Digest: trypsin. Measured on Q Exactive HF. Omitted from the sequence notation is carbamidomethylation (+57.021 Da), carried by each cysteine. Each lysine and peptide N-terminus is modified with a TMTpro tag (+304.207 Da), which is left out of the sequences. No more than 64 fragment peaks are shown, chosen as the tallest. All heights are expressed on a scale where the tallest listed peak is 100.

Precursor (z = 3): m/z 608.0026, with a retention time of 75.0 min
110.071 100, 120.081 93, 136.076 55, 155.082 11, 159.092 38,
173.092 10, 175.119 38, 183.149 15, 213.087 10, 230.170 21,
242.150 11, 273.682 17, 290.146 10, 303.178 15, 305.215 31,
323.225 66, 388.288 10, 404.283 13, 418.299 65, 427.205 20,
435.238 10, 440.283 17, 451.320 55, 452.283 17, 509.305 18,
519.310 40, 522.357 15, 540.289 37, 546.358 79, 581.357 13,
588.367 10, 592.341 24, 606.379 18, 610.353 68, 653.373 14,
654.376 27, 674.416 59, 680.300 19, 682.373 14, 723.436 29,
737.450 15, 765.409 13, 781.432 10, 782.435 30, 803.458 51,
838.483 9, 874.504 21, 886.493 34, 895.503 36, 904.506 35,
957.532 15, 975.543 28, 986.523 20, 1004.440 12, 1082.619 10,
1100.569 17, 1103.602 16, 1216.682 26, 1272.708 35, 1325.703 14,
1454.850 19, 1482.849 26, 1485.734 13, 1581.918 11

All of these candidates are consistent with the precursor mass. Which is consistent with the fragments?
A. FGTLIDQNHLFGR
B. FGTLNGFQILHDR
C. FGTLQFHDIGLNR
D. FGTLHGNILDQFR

Option B.

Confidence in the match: near certain, 99%
Explained peaks: immonium H = 110.07; immonium F = 120.08; b3 = 610.35; y1 = 175.12; y4 = 540.29; cleaved tag = 305.22; b4 = 723.44; b3-H2O = 592.34; y3 = 427.21; b2 = 509.31; b1 = 452.28; y5 = 653.37; y6 = 781.43; y2 = 290.15